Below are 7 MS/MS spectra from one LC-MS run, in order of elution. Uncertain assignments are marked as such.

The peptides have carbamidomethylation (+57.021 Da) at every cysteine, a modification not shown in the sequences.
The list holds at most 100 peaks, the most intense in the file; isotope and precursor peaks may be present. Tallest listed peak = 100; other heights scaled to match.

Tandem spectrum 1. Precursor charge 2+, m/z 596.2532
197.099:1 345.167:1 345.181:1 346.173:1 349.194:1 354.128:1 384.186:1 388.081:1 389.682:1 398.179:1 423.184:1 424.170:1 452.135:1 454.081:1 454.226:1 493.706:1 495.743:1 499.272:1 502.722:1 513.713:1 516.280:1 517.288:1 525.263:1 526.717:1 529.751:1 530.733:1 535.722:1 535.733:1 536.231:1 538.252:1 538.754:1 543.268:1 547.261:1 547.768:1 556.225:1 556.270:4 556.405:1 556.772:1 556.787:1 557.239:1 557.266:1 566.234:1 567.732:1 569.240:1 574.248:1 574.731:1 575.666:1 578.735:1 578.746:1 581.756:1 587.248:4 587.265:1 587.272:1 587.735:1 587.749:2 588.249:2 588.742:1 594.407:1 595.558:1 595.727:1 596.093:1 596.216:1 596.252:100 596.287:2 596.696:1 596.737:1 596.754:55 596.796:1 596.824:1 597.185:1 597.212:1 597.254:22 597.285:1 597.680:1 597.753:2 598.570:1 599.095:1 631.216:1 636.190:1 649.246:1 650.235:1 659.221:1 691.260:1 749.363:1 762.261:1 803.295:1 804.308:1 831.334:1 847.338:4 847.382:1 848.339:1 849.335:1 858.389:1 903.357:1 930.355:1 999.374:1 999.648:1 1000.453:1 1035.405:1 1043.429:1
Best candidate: MGRPTY[+79.9663]GSSR
Estimated probability: 0.45
Lower-ranked matches: MGRPTYGS[+79.9663]SR (prob. 0.35); MGRPTYGSS[+79.9663]R (prob. 0.20)
The site of the modification is ambiguous.
Precursor neutral mass: 1190.492 Da
Peak annotations, assuming the first: 345.167 = b3; 346.173 = b3 M+1; 424.170 = y7^2; 493.706 = y8-NH3^2; 525.263 = b5-H2O; 530.733 = y9^2; 543.268 = b5; 547.261 = precursor-H3PO4^2; 547.768 = precursor-H3PO4^2 M+1; 587.248 = precursor-H2O^2; 587.735 = precursor-NH3^2; 596.252 = precursor^2; 631.216 = y5-H2O; 649.246 = y5; 847.338 = y7; 848.339 = y7 M+1; 930.355 = b8; 999.374 = b9-H2O; 1043.429 = y9-NH3

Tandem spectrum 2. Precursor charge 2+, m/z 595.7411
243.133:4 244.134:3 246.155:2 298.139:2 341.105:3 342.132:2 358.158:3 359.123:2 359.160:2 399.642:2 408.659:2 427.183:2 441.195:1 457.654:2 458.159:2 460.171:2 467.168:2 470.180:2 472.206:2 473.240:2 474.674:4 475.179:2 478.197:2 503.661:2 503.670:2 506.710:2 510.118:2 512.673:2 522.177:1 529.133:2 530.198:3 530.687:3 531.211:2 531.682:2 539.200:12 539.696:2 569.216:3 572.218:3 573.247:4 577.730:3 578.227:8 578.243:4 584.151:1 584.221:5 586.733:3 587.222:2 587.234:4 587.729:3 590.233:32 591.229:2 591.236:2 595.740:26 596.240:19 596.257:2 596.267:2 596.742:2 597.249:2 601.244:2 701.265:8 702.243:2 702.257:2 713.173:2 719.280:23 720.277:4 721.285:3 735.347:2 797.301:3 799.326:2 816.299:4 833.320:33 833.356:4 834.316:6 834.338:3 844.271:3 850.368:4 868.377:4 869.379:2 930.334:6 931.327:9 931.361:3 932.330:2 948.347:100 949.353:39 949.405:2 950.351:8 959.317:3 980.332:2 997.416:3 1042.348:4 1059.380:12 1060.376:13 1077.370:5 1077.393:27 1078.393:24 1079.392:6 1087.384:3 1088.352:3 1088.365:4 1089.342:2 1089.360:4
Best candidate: IEDNEY[+79.9663]TAR
Estimated probability: 0.99
Modified residues: phosphorylation on Y6
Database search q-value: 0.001
Precursor neutral mass: 1189.468 Da
Peak annotations: 243.133 = b2; 246.155 = y2; 358.158 = b3; 472.206 = b4; 474.674 = y7^2; 475.179 = y7^2 M+1; 530.198 = y8-H2O^2; 530.687 = y8-NH3^2; 539.200 = y8^2; 572.218 = y4-H2O; 573.247 = a5; 584.221 = b5-NH3; 586.733 = precursor-H2O^2; 587.222 = precursor-NH3^2; 587.234 = precursor-H2O^2 M+1; 590.233 = y4; 591.236 = y4 M+1; 595.740 = precursor^2; 596.240 = precursor^2 M+1; 596.742 = precursor^2 M+2; 597.249 = precursor^2 M+3; 601.244 = b5; 701.265 = y5-H2O; 702.243 = y5-NH3; 719.280 = y5; 816.299 = y6-NH3; 833.320 = y6; 834.316 = y6 M+1; 844.271 = b6; 930.334 = y7-H2O; 931.327 = y7-NH3; 932.330 = y7-NH3 M+1; 948.347 = y7; 949.353 = y7 M+1; 950.351 = y7 M+2; 1059.380 = y8-H2O; 1060.376 = y8-NH3; 1077.393 = y8; 1078.393 = y8 M+1; 1079.392 = y8 M+2

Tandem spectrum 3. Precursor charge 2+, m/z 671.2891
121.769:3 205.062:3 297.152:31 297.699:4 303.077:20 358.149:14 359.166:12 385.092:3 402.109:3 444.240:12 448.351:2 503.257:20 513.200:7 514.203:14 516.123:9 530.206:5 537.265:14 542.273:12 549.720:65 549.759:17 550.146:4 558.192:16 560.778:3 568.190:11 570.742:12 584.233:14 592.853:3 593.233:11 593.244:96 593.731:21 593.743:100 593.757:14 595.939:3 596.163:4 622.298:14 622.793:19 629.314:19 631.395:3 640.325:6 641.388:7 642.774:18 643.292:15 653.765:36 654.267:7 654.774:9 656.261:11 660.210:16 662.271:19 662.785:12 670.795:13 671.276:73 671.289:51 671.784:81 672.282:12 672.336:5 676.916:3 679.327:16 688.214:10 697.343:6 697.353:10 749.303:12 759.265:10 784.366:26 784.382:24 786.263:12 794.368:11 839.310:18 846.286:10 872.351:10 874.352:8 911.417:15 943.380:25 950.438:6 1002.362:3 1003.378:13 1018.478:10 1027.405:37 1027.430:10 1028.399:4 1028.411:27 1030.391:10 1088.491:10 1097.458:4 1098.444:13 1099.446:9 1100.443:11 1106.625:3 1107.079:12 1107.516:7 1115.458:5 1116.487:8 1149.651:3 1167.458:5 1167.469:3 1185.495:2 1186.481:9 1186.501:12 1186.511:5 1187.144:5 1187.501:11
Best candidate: GVSAY[+79.9663]SGHYIAH
Estimated probability: 0.99
Modified residues: phosphorylation on Y5
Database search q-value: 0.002
Precursor neutral mass: 1340.564 Da
Peak annotations: 297.152 = b4-H2O; 358.149 = int(GHY); 402.109 = int(SAY[+79.9663]); 503.257 = y4; 514.203 = y8^2; 530.206 = a5; 549.720 = y9^2; 558.192 = b5; 584.233 = y10-H2O^2; 593.244 = y10^2; 593.743 = y10^2 M+1; 593.757 = b11^2; 622.298 = precursor-H3PO4^2; 640.325 = y5; 642.774 = y11^2; 662.271 = precursor-H2O^2; 662.785 = precursor-NH3^2; 671.289 = precursor^2; 671.784 = precursor^2 M+1; 672.282 = precursor^2 M+2; 697.343 = y6; 784.366 = y7; 839.310 = b8; 1002.362 = b9; 1027.405 = y8; 1028.399 = y8 M+1; 1028.411 = y8 M+1; 1097.458 = b10-H2O; 1098.444 = y9; 1099.446 = y9 M+1; 1100.443 = y9 M+2; 1115.458 = b10; 1167.458 = y10-H2O; 1185.495 = y10; 1186.501 = b11; 1187.501 = b11 M+1

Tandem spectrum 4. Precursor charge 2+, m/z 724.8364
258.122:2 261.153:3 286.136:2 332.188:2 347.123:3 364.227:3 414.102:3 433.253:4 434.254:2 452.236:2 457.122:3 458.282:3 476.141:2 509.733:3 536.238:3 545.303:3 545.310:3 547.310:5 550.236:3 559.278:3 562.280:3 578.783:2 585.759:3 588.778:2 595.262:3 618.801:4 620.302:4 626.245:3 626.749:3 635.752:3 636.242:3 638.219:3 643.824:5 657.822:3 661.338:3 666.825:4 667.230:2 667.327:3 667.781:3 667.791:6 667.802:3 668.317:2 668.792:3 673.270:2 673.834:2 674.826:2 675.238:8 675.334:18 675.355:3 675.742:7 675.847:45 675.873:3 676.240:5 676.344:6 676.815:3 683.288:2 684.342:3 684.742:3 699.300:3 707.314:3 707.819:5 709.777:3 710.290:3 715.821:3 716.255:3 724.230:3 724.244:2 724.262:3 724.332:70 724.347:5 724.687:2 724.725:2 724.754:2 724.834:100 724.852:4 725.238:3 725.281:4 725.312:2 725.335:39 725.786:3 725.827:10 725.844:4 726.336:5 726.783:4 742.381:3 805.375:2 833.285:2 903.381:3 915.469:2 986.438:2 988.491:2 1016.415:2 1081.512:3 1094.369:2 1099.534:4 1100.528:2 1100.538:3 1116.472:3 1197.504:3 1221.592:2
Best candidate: IHIS[+79.9663]QEDNVANK via the M+1 peak
Estimated probability: 0.99
Modified residues: phosphorylation on S4
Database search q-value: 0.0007
Precursor neutral mass: 1447.658 Da (M+1 peak)
Peak annotations: 261.153 = y2; 332.188 = y3; 364.227 = b3; 433.253 = b4-H3PO4; 434.254 = b4-H3PO4 M+1; 545.303 = y5; 550.236 = b9-NH3^2; 618.801 = y11-H3PO4^2; 667.791 = y11^2; 675.334 = precursor-H3PO4^2; 715.821 = precursor-NH3^2; 724.332 = precursor^2; 805.375 = b7-H3PO4; 986.438 = y9-H3PO4; 1099.534 = y10-H3PO4; 1100.528 = y10-H3PO4 M+1; 1100.538 = y10-H3PO4 M+1; 1116.472 = b9; 1197.504 = y10

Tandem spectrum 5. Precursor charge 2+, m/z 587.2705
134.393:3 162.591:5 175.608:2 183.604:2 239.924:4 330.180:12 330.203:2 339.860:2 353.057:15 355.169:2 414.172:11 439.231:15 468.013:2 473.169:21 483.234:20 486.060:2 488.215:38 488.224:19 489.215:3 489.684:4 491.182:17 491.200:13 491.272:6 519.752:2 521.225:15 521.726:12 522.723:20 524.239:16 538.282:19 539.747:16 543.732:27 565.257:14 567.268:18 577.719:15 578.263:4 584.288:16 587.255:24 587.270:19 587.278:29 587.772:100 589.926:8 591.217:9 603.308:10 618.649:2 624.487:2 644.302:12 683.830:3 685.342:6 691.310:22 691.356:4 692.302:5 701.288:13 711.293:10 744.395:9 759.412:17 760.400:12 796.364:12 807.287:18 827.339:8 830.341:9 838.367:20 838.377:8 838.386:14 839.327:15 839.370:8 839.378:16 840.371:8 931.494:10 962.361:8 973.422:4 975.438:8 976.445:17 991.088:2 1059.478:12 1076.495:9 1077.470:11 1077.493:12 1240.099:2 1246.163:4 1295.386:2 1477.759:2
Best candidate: PTHFTVY[+79.9663]TK
Estimated probability: 0.99
Modified residues: phosphorylation on Y7
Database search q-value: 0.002
Precursor neutral mass: 1172.526 Da
Peak annotations: 483.234 = b4; 488.224 = y7^2; 491.200 = y3; 538.282 = precursor-H3PO4^2; 578.263 = precursor-H2O^2; 584.288 = b5; 587.270 = precursor^2; 691.310 = y5; 838.377 = y6; 975.438 = y7; 1059.478 = y8-NH3; 1076.495 = y8

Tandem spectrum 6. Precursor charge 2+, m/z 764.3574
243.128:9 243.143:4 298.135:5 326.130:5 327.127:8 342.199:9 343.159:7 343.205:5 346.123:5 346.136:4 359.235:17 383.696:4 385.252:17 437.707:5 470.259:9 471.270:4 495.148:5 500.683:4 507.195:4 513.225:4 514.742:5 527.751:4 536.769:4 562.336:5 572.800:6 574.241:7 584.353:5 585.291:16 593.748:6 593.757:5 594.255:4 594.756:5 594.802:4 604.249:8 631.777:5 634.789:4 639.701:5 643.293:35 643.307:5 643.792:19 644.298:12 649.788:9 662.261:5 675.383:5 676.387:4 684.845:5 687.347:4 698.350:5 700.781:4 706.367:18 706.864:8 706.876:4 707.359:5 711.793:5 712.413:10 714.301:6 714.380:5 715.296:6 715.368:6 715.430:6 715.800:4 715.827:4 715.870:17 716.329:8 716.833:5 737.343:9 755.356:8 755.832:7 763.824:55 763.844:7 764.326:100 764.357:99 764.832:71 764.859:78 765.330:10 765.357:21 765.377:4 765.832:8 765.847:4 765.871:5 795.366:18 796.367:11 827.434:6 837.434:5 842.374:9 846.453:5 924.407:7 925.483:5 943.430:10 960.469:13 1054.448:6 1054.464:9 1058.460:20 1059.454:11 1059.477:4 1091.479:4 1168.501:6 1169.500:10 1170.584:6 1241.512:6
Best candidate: IEVQDTS[+79.9663]GGTTALR
Estimated probability: 0.98
Modified residues: phosphorylation on S7
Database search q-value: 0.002
Precursor neutral mass: 1526.700 Da
Peak annotations: 342.199 = b3; 343.159 = int(VQD); 343.205 = b3 M+1; 359.235 = y3; 470.259 = b4; 585.291 = b5; 593.757 = y11^2; 594.255 = y11^2 M+1; 594.756 = y11^2 M+2; 634.789 = y12-NH3^2; 643.293 = y12^2; 643.792 = y12^2 M+1; 644.298 = y12^2 M+2; 675.383 = y7; 676.387 = y7 M+1; 715.368 = precursor-H3PO4^2; 755.356 = precursor-H2O^2; 755.832 = precursor-NH3^2; 764.357 = precursor^2; 764.859 = precursor^2 M+1; 765.357 = precursor^2 M+2; 842.374 = y8; 943.430 = y9; 960.469 = y10-H3PO4; 1058.460 = y10; 1059.454 = y10 M+1; 1168.501 = y11-H2O; 1169.500 = y11-NH3

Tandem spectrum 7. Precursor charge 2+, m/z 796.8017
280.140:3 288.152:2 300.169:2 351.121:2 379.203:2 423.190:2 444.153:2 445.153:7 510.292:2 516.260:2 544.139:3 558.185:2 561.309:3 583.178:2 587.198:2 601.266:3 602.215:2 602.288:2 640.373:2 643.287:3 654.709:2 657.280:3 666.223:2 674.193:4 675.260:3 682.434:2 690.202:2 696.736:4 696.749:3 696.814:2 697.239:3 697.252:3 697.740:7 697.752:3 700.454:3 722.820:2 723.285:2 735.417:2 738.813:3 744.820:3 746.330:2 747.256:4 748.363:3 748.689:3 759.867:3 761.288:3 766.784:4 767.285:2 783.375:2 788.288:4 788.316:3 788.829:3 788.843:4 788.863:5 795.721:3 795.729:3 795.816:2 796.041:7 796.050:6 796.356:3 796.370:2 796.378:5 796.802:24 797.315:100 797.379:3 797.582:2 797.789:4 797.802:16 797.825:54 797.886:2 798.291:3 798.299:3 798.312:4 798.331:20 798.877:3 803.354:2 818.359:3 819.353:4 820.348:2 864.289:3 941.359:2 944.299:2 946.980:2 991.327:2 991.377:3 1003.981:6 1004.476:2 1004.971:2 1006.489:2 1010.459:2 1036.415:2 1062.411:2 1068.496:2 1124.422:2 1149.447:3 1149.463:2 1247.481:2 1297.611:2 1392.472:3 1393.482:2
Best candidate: TVY[+79.9663]GGGCSEMLMAH
Estimated probability: 0.85
Modified residues: phosphorylation on Y3
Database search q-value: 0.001
Precursor neutral mass: 1591.589 Da
Peak annotations: 444.153 = b3; 558.185 = b5; 602.288 = y5; 696.749 = y12^2; 697.252 = y12^2 M+1; 697.752 = y12^2 M+2; 788.288 = precursor-NH3^2; 796.802 = precursor^2; 818.359 = y7; 991.327 = b9; 1149.447 = y11; 1392.472 = y12; 1393.482 = y12 M+1

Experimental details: Source organism: Homo sapiens. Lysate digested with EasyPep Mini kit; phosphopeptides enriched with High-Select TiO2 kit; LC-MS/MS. Sample details: strain: HEK293T; material: cell lysate; extract: TiO2 phosphopeptide enrichment. The digesting enzyme was trypsin.